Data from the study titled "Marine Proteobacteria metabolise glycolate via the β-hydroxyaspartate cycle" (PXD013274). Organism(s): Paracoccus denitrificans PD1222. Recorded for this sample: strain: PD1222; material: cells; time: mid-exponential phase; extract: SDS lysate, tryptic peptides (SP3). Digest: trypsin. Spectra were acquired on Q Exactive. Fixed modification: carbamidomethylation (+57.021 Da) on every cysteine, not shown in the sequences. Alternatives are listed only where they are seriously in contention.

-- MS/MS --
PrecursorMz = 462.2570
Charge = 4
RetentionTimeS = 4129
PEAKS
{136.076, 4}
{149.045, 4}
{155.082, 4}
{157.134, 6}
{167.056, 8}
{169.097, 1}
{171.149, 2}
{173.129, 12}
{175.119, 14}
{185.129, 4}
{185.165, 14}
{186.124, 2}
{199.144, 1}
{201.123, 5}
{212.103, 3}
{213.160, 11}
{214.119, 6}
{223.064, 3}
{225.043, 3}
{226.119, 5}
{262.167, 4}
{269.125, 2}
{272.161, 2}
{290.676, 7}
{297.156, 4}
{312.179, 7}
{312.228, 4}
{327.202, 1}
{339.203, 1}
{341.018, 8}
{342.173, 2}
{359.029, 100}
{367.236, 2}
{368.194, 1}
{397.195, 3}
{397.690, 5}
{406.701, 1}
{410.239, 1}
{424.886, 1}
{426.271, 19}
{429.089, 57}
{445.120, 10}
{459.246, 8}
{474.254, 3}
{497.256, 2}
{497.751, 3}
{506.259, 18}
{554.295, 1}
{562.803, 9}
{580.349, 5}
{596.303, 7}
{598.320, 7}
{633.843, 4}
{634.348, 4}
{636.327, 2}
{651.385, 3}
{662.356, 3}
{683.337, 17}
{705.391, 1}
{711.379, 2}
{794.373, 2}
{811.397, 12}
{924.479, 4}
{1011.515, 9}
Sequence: IVVNPGAALSLQSHFHR
Match confidence: 99%
Mods: none; Molecular formula: C83H132N26O22; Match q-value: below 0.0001; Protein: mannose-1-phosphate guanylyltransferase (Pden_4038, A1B9B0); Protein positions: 387-403; Species: Paracoccus denitrificans; Precursor neutral mass: 1844.999 Da
Assigned peaks: PG internal = 155.082; AL-CO internal = 157.134; VV-CO internal = 171.149; LS-CO internal = 173.129; y1 = 175.119; AL internal = 185.129; a2 = 185.165; VN-CO internal = 186.124; VV internal = 199.144; LS internal = 201.123; NP internal = 212.103; b2 = 213.160; VN internal = 214.119; PGA internal = 226.119; NPG internal = 269.125; ALS internal = 272.161; PGAA internal = 297.156; y2 = 312.179; b3 = 312.228; y5 2+ = 342.173; VNPG internal = 368.194; y6-H2O 2+ = 397.195; y6-NH3 2+ = 397.690; VVNP internal = 410.239; b4 = 426.271; y3 = 459.246; y13 3+ = 474.254; y8-H2O 2+ = 497.256; y8-NH3 2+ = 497.751; y8 2+ = 506.259; y9-NH3 2+ = 554.295; y9 2+ = 562.803; b6 = 580.349; y4 = 596.303; y10 2+ = 598.320; y11 2+ = 633.843; y11 2+ M+1 = 634.348; b7 = 651.385; y12 2+ = 662.356; y5 = 683.337; b8-NH3 = 705.391; y6-NH3 = 794.373; y6 = 811.397; y7 = 924.479; y8 = 1011.515